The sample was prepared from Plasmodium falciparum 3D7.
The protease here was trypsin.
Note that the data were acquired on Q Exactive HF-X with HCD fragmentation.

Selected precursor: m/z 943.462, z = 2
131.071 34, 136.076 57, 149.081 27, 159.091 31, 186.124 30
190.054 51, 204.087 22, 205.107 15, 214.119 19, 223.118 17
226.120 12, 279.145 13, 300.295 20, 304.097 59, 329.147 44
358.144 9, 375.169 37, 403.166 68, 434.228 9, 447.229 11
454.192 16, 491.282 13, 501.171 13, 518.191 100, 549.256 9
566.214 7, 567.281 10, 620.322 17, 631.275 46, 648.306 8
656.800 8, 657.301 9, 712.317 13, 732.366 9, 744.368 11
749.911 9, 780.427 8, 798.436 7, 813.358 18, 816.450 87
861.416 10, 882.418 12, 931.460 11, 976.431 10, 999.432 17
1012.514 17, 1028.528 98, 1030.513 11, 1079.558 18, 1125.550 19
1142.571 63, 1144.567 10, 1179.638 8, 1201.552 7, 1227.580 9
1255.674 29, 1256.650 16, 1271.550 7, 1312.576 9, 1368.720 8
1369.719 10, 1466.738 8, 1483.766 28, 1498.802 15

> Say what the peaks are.
518.191: b4
1028.528: y9
816.450: y7
403.166: b3
1142.571: y10
304.097: b2
190.054: b1
631.275: b5
329.147: internal NVD
375.169: a3
186.124: internal NV-CO
1483.766: y13
1125.550: y10-NH3
214.119: internal NV
620.322: y5
454.192: b4-CH4SO
501.171: b4-NH3
491.282: y4
744.368: b6
567.281: b5-CH4SO
861.416: b15-H2O^2+
1466.738: y13-NH3
798.436: y7-H2O

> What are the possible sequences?
[Acetyl]-M[Oxidation]NVDLLNPDPVEESKK, probability 0.99

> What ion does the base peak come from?
m/z: 518.191 | Ion: b4 | Description: the first 4 residues (MNVD), charge 1+

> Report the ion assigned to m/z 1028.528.
What appears at m/z 1028.528 is y9, namely the last 9 residues (PDPVEESKK), charge 1+.